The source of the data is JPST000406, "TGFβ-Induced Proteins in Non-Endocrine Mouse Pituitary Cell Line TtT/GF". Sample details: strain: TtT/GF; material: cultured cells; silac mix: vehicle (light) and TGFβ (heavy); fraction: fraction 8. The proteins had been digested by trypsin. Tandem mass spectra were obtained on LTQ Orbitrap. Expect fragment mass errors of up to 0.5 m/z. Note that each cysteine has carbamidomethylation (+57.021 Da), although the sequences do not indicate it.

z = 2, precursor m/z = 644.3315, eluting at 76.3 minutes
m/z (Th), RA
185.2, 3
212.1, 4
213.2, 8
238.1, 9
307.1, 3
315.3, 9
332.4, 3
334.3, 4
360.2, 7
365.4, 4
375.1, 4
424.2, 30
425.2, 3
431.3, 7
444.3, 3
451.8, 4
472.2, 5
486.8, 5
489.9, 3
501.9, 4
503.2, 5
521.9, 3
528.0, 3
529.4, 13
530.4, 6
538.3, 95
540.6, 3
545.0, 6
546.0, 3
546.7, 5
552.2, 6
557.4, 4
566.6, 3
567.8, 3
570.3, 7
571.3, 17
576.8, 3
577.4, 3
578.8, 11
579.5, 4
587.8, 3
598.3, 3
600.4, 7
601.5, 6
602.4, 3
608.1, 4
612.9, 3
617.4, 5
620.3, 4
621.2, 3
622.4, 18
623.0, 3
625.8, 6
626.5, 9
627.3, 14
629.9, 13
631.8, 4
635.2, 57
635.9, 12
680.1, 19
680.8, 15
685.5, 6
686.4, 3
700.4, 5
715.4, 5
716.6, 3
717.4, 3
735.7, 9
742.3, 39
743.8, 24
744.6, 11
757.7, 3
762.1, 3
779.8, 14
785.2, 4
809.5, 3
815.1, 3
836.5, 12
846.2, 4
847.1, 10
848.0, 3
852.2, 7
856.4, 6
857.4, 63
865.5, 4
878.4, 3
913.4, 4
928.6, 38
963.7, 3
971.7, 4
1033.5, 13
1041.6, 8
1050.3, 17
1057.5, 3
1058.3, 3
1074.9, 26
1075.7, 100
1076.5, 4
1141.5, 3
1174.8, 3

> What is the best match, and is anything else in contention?
IVFADGNFWGR[+6.0201] 0.99

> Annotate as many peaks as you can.
| m/z | ion |
|---|---|
| 185.2 | a2 |
| 213.2 | b2 |
| 238.1 | y2 |
| 332.4 | a3 |
| 360.2 | b3 |
| 424.2 | y3 |
| 425.2 | y3 iso1 |
| 431.3 | b4 |
| 529.4 | y9-H2O^2 |
| 538.3 | y9^2 |
| 571.3 | y4 |
| 578.8 | y10-H2O^2 |
| 635.2 | prec-H2O^2 |
| 700.4 | b7-NH3 |
| 717.4 | b7 |
| 742.3 | y6 |
| 836.5 | a8 |
| 857.4 | y7 |
| 928.6 | y8 |
| 1033.5 | b9-NH3 |
| 1050.3 | b9 |
| 1057.5 | y9-H2O |
| 1075.7 | y9 |
| 1076.5 | y9 iso1 |

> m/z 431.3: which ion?
Peak at m/z 431.3, assigned b4: the first 4 residues (IVFA), charge 1+.

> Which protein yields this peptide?
Ornithine aminotransferase, mitochondrial (Oat, P29758), residues 170 to 180.

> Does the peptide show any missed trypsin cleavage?
It has none.

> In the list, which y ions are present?
y2, y3, y4, y6, y7, y8 and y9.